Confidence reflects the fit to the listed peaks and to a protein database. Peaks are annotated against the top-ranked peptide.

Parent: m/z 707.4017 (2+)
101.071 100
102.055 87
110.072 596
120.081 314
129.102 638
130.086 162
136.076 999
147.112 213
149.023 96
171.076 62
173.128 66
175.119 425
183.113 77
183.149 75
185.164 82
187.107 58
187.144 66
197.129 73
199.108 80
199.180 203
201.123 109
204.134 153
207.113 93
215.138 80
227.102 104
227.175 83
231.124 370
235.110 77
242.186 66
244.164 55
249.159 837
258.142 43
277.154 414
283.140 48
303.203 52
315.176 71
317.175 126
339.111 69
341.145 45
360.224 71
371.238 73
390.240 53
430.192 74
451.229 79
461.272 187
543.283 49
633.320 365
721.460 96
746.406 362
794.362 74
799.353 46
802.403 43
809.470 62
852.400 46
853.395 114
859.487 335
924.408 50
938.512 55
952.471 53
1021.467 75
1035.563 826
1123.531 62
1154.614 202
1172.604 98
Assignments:
mz,ion
175.119,y1 +R
809.470,y6
938.512,y7 +E
1035.563,y8 +P
1172.604,y9 +H
242.186,b2 +IK
1154.614,y9-H2O
341.145,internal PEN
102.055,E immonium
110.072,H immonium
120.081,F immonium
Likeliest peptide: IKHPENFFLLR
Confidence: 0.99
PTMs: none | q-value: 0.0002 | Protein: Serine/threonine-protein phosphatase (G4V7P4) | Position in protein: 110-120 | Protein's organism: Schistosoma mansoni | Neutral mass: 1412.789 Da

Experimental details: Source species: Schistosoma mansoni. Experimental condition: material: male head; time: adult, 45 days after mouse infection; sex: male. Proteolytic enzyme: trypsin.